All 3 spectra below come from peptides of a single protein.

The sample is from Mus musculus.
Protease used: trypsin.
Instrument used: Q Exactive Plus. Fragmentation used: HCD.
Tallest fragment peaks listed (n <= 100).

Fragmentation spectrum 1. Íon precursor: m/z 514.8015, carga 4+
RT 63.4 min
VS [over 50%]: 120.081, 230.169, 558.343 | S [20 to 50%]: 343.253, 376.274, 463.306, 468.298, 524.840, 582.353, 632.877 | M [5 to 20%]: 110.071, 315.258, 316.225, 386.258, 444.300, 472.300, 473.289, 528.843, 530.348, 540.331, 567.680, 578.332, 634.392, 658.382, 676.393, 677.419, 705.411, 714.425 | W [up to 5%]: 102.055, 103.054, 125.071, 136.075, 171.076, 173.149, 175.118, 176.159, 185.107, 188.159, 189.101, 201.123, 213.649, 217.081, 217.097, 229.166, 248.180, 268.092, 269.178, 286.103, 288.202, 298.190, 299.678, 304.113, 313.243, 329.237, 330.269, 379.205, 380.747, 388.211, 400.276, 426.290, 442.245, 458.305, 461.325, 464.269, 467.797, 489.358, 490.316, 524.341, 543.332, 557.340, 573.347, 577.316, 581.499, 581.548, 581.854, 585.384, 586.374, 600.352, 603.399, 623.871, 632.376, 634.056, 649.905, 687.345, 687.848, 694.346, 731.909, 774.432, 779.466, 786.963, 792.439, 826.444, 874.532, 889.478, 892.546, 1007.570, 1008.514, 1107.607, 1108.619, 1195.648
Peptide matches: {"[TMT6plex]-ITNFSTDIK[TMT6plex]DSK[TMT6plex]": "high, 99%"}
Peak assignments:
ion	m/z
imm(F)	120.081
internal TD	217.081
tag ion	230.169
internal STD-H2O	286.103
internal STD	304.113
a1	315.258
b1	343.253
y1	376.274
b2-H2O	426.290
b2	444.300
y2	463.306
y4²⁺	468.298
internal K[TMT6plex]D	473.289
y5²⁺	524.840
a3	530.348
b3-H2O	540.331
b3	558.343
y6-H2O²⁺	573.347
y3	578.332
y6²⁺	582.353
internal DIK[TMT6plex]	586.374
y7-H2O²⁺	623.871
y7²⁺	632.877
y8²⁺	676.393
a4	677.419
b4	705.411
b5-H2O	774.432
b5	792.439
b7	1008.514

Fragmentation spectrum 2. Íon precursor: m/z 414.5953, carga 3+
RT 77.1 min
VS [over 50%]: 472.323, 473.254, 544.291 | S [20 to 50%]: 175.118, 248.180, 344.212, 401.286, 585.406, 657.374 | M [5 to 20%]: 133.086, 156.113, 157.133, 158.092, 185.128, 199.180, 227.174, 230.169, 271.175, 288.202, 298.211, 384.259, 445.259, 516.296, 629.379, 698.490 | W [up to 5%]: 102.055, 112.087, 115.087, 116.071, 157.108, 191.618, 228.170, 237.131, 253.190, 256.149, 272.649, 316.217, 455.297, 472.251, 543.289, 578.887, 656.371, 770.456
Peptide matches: {"[TMT6plex]-NEALIALLR": "high, 99%"}
Peak assignments:
ion	m/z
imm(E)	102.055
imm(R-NH3)	112.087
y1-H2O	157.108
internal AL-CO	157.133
y1-NH3	158.092
y1	175.118
internal AL	185.128
internal LI-CO	199.180
internal LI	227.174
tag ion	230.169
y2-NH3	271.175
y2	288.202
internal ALI	298.211
a1	316.217
b1	344.212
y3-NH3	384.259
y3	401.286
a2	445.259
y4-NH3	455.297
y4	472.323
b2	473.254
a3	516.296
b3	544.291
y5	585.406
a4	629.379
b4	657.374
y6	698.490
b5	770.456

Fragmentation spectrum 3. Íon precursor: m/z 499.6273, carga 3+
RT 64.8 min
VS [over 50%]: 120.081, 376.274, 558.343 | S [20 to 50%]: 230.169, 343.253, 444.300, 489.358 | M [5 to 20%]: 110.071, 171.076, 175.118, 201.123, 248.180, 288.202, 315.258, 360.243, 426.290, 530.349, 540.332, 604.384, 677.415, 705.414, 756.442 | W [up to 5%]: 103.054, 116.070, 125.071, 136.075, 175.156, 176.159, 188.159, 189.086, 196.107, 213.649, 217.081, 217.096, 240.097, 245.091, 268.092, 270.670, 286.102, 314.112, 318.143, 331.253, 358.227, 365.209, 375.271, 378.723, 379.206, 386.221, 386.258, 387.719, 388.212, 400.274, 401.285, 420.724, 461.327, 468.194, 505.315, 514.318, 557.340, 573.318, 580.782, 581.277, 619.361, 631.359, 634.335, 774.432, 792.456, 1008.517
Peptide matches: {"[TMT6plex]-ITNFSTDIK[TMT6plex]": "high, 99%"}
Peak assignments:
ion	m/z
imm(F)	120.081
internal ST-H2O	171.076
internal ST	189.086
internal TD	217.081
tag ion	230.169
a1	315.258
b1	343.253
y1	376.274
b2-H2O	426.290
b2	444.300
y2	489.358
a3	530.349
b3-H2O	540.332
b3	558.343
y3	604.384
a4	677.415
b4	705.414
b5-H2O	774.432
b7	1008.517

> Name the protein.
Plastin-2 (Lcp1, Q61233).

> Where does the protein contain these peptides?
NEALIALLR (245-253), ITNFSTDIK (286-294), ITNFSTDIKDSK (286-297).

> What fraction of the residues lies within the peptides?
21 of 627 residues; coverage 3%.